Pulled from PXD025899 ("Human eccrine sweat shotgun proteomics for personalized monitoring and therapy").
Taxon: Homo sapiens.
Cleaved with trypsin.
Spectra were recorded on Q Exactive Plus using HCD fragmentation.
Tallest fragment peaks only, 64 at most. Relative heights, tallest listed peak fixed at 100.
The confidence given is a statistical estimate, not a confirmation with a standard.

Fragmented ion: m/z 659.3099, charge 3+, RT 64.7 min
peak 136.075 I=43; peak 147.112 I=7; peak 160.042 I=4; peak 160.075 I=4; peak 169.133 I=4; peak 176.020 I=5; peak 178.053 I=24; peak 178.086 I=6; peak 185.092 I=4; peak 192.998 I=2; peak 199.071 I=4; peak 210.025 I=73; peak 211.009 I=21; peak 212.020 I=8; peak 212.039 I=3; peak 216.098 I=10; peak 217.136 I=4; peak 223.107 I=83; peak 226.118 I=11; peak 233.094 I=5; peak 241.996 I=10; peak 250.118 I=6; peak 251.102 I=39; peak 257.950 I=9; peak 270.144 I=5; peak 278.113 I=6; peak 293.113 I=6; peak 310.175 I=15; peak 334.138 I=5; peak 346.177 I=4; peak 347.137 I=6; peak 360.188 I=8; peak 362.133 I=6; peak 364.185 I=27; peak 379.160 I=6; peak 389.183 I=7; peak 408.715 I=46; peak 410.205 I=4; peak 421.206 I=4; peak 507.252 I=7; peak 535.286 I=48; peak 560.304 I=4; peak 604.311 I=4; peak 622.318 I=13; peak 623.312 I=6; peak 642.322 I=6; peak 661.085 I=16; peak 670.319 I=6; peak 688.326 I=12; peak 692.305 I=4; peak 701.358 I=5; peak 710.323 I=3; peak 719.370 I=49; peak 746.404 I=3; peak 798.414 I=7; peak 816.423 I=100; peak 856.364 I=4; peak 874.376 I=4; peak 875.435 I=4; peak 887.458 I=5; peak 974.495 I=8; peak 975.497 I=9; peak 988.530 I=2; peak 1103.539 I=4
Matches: {"SYLMTNYESAPPSPQYK": 0.99}
Mods: none; Molecular formula: C89H130N20O29S; Calculated mass: 1974.9033 Da; Backbone bonds with an ion: 11 of 16; From protein: Gamma-glutamylcyclotransferase (GGCT, O75223); Residues: 124-140; Order not fixed by the main ion series: S1-Y2, M4-Y7, P14-Q15
Assignments:
peak 136.075 I=43 <imm(Y)>; peak 147.112 I=7 <y1>; peak 160.042 I=4 <unknown>; peak 160.075 I=4 <unknown>; peak 169.133 I=4 <unknown>; peak 176.020 I=5 <unknown>; peak 178.053 I=24 <unknown>; peak 178.086 I=6 <unknown>; peak 185.092 I=4 <internal-PS>; peak 192.998 I=2 <unknown>; peak 199.071 I=4 <unknown>; peak 210.025 I=73 <unknown>; peak 211.009 I=21 <unknown>; peak 212.020 I=8 <unknown>; peak 212.039 I=3 <unknown>; peak 216.098 I=10 <internal-TN>; peak 217.136 I=4 <unknown>; peak 223.107 I=83 <a2>; peak 226.118 I=11 <internal-PQ>; peak 233.094 I=5 <b2-H2O>; peak 241.996 I=10 <unknown>; peak 250.118 I=6 <internal-NY-CO>; peak 251.102 I=39 <b2>; peak 257.950 I=9 <unknown>; peak 270.144 I=5 <unknown>; peak 278.113 I=6 <internal-NY>; peak 293.113 I=6 <internal-YE>; peak 310.175 I=15 <y2>; peak 334.138 I=5 <unknown>; peak 346.177 I=4 <b3-H2O>; peak 347.137 I=6 <internal-MTN>; peak 360.188 I=8 <y6++>; peak 362.133 I=6 <unknown>; peak 364.185 I=27 <b3>; peak 379.160 I=6 <internal-TNY>; peak 389.183 I=7 <internal-PQY>; peak 408.715 I=46 <y7++>; peak 410.205 I=4 <internal-PSPQ>; peak 421.206 I=4 <y3-NH3>; peak 507.252 I=7 <internal-PPSPQ>; peak 535.286 I=48 <y4>; peak 560.304 I=4 <unknown>; peak 604.311 I=4 <y5-H2O>; peak 622.318 I=13 <y5>; peak 623.312 I=6 <unknown>; peak 642.322 I=6 <unknown>; peak 661.085 I=16 <unknown>; peak 670.319 I=6 <internal-PPSPQY>; peak 688.326 I=12 <unknown>; peak 692.305 I=4 <b6-H2O>; peak 701.358 I=5 <y6-H2O>; peak 710.323 I=3 <unknown>; peak 719.370 I=49 <y6>; peak 746.404 I=3 <unknown>; peak 798.414 I=7 <y7-H2O>; peak 816.423 I=100 <y7>; peak 856.364 I=4 <unknown>; peak 874.376 I=4 <unknown>; peak 875.435 I=4 <unknown>; peak 887.458 I=5 <y8>; peak 974.495 I=8 <y9>; peak 975.497 I=9 <y9 M+1>; peak 988.530 I=2 <unknown>; peak 1103.539 I=4 <y10>